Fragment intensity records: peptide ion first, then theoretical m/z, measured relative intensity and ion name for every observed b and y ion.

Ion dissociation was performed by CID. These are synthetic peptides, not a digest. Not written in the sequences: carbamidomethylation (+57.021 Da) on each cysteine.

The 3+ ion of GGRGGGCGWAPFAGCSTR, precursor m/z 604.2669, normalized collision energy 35
448.208 100 = y8^2+
458.696 67 = b10^2+
895.409 56 = y8
916.384 44 = b10
580.251 29 = y5
580.756 29 = b12^2+
483.727 18 = y9^2+
616.275 17 = b13^2+
798.356 14 = y7
845.347 10 = b9
651.288 10 = y6
423.177 10 = b9^2+
576.766 8 = y10^2+
685.292 8 = y12^2+
523.229 7 = y4
507.222 7 = b11^2+
768.317 6 = b16^2+
966.446 5 = y9
659.268 5 = b8
644.786 5 = b14^2+
724.801 4 = b15^2+
818.841 4 = b17^2+
742.314 4 = y14^2+
848.875 4 = y16^2+
770.825 3 = y15^2+
713.803 3 = y13^2+
442.216 3 = b6
363.199 2 = y3
276.167 2 = y2
399.682 2 = y7^2+
262.118 1 = y4^2+
175.119 1 = y1
330.138 1 = b8^2+
877.386 1 = y17^2+
326.148 1 = y6^2+
271.151 1 = b3
328.173 1 = b4
193.101 1 = b5^2+
182.103 1 = y3^2+
1160.505 1 = b12

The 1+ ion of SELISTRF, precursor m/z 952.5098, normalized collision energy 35
736.435 100 = y6
787.431 27 = b7
330.166 10 = b3
443.250 4 = b4
423.235 3 = y3
623.351 3 = y5
510.267 3 = y4
530.282 2 = b5
865.478 1 = y7
322.187 1 = y2
631.330 1 = b6

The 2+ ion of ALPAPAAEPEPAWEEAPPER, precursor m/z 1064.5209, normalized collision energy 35
1407.654 100 = y12
498.267 73 = y4
721.388 50 = b8
1181.559 25 = y10
827.389 20 = y7
1630.775 18 = b16
569.304 17 = y5
947.483 14 = b10
592.345 14 = b7
1775.823 12 = y16
1536.697 12 = y13
1013.469 9 = y8
1301.652 8 = b13
698.347 8 = y6
704.331 7 = y12^2+
521.308 6 = b6
1607.734 5 = y14
353.218 5 = b4
1559.738 4 = b15
1310.601 4 = y11
401.214 3 = y3
923.934 3 = y17^2+
1430.695 3 = b14
1115.573 3 = b12
804.370 2 = y14^2+
818.441 2 = b9
1044.536 1 = b11
768.852 1 = y13^2+
1084.506 1 = y9
1727.828 1 = b17
450.271 1 = b5
591.283 1 = y10^2+
1846.861 1 = y17
1678.771 1 = y15
1943.913 1 = y18
1824.880 1 = b18

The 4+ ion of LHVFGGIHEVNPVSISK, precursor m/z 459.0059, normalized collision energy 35
602.317 100 = b11^2+
434.231 62 = b12^3+
434.261 62 = y4
467.254 11 = b13^3+
401.880 6 = b11^3+
315.695 6 = y6^2+
650.844 5 = b12^2+
545.296 3 = b10^2+
496.265 3 = b14^3+
495.268 2 = y14^3+
347.229 2 = y3
251.150 2 = b2
700.378 2 = b13^2+
234.145 2 = y2
562.970 1 = b16^3+
630.382 1 = y6
497.287 1 = b4
431.240 1 = b8^2+
217.634 1 = y4^2+
350.219 1 = b3
554.309 1 = b5
533.329 1 = y5
528.291 1 = y15^3+
446.245 1 = y13^3+
611.330 1 = b6
147.113 1 = y1
370.536 1 = y10^3+
422.250 1 = y8^2+
555.301 1 = y10^2+
724.414 1 = b7
744.425 1 = y7
330.843 1 = b9^3+
277.658 1 = b5^2+
362.711 1 = b7^2+
249.147 1 = b4^2+
287.829 1 = b8^3+
408.231 1 = y11^3+
174.118 1 = y3^2+
668.865 1 = y13^2+
267.168 1 = y5^2+
742.399 1 = y14^2+
843.493 1 = y8
1089.584 1 = b10
1203.627 1 = b11
860.462 1 = y16^2+
861.473 1 = b8
306.169 1 = b6^2+

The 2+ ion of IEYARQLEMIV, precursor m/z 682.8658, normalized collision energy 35
624.326 100 = b10^2+
567.784 79 = b9^2+
1134.561 22 = b9
1003.521 11 = b8
502.264 7 = b8^2+
633.336 7 = b5
874.478 6 = b7
437.743 5 = b7^2+
491.253 5 = y4
362.211 4 = y3
231.170 3 = y2
480.271 3 = y8^2+
761.394 3 = b6
604.337 2 = y5
1122.598 2 = y9
444.752 2 = y7^2+
626.324 2 = y10^2+
732.396 1 = y6
1247.645 1 = b10
959.534 1 = y8
561.802 1 = y9^2+
243.134 1 = b2
381.201 1 = b6^2+
477.234 1 = b4
406.197 1 = b3
888.497 1 = y7

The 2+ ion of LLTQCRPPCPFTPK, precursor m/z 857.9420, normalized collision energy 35
1471.719 100 = b12
772.413 76 = b6
943.471 60 = y8
1126.550 54 = b9
744.858 48 = y12^2+
1370.671 41 = b11
736.363 34 = b12^2+
589.334 33 = y5
685.839 31 = b11^2+
1099.572 22 = y9
694.334 17 = y11^2+
801.400 16 = y13^2+
749.365 15 = y6
630.305 14 = y10^2+
1259.602 13 = y10
612.305 10 = b10^2+
345.213 10 = y3
456.282 9 = b4
846.418 8 = y7
616.312 8 = b5
244.166 7 = y2
563.778 7 = b9^2+
328.223 7 = b3
1223.602 7 = b10
492.282 6 = y4
472.239 5 = y8^2+
1568.771 3 = b13
1387.661 3 = y11
1488.709 2 = y12
550.289 2 = y9^2+
869.466 2 = b7
435.237 1 = b7^2+
966.519 1 = b8

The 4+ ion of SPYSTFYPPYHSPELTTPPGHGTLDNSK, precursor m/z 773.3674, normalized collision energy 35
749.034 100 = y21^3+
915.094 39 = b25^3+
915.105 39 = y25^3+
803.389 37 = y22^3+
561.781 34 = y11^2+
886.094 25 = y24^3+
852.412 23 = y23^3+
1122.554 18 = y11
832.418 18 = y16^2+
969.459 15 = y26^3+
846.367 14 = b7
875.934 12 = y17^2+
714.317 11 = b12^2+
734.368 9 = y7
348.155 9 = b3
348.188 9 = y3
629.978 7 = y18^3+
1025.501 6 = y10
1074.521 6 = y20^2+
683.304 6 = b6
716.683 5 = y20^3+
555.281 5 = y16^3+
876.752 3 = b24^3+
684.332 3 = y19^3+
670.801 3 = b11^2+
719.370 3 = y14^2+
612.304 3 = y12^2+
883.907 3 = b15^2+
984.954 3 = b17^2+
944.463 2 = y18^2+
536.235 2 = b5
1204.579 2 = y22^2+
762.843 2 = b13^2+
1203.536 2 = b10
435.187 2 = b4
436.217 2 = y8^2+
928.448 2 = y9
513.254 1 = y10^2+
827.365 1 = b14^2+
953.108 1 = b26^3+
1324.649 1 = y13
463.215 1 = y4
677.346 1 = y6
584.292 1 = y17^3+
871.427 1 = y8
786.367 1 = b21^3+
1001.810 1 = y27^3+
339.177 1 = y6^2+
442.221 1 = y13^3+
479.916 1 = y14^3+
1110.518 1 = b20^2+
1427.627 1 = b12
576.299 1 = y5
982.119 1 = b27^3+
1040.472 1 = b9
1033.481 1 = b18^2+
1766.806 1 = b15
310.154 1 = y9^3+
1340.595 1 = b11
408.539 1 = y12^3+
1328.638 1 = y24^2+
1207.558 1 = b22^2+
1314.624 1 = b24^2+

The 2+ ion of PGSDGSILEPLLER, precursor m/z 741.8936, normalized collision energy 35
627.382 100 = y5
869.509 91 = y7
1126.647 61 = y10
756.425 55 = y6
357.140 38 = b4
856.405 33 = b9
982.593 33 = y8
1069.625 15 = y9
727.362 15 = b8
614.278 11 = b7
1241.674 6 = y11
414.162 6 = b5
1308.668 6 = b13
242.114 5 = b3
501.194 5 = b6
1328.706 4 = y12
1385.727 4 = y13
1179.626 4 = b12
417.246 4 = y3
304.162 3 = y2
1066.542 3 = b11
530.330 3 = y4
953.457 2 = b10
693.367 1 = y13^2+
621.340 1 = y11^2+
435.258 1 = y7^2+
535.316 1 = y9^2+